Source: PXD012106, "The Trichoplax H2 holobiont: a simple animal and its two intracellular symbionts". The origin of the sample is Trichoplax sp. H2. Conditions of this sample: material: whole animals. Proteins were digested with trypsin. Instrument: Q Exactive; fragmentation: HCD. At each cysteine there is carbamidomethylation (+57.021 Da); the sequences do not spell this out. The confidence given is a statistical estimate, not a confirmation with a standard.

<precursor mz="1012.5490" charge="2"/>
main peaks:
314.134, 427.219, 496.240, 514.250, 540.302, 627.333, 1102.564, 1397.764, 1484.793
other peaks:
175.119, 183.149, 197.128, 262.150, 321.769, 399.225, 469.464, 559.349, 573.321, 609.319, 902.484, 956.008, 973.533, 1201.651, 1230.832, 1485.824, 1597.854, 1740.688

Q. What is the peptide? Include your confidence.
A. IPTDLSPVVEAVEDALLSR - 0.99

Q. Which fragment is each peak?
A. 175.119 (y1), 262.150 (y2), 559.349 (y5), 902.484 (y8), 973.533 (y9), 1102.564 (y10), 1201.651 (y11), 1397.764 (y13), 1484.793 (y14), 1597.854 (y15), 956.008 (y18^2), 427.219 (b4), 540.302 (b5), 627.333 (b6), 609.319 (b6-18), 183.149 (a2), 399.225 (a4), 197.128 (PV internal), 314.134 (PTD internal), 514.250 (PTDLS internal)

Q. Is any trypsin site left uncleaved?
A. There are none.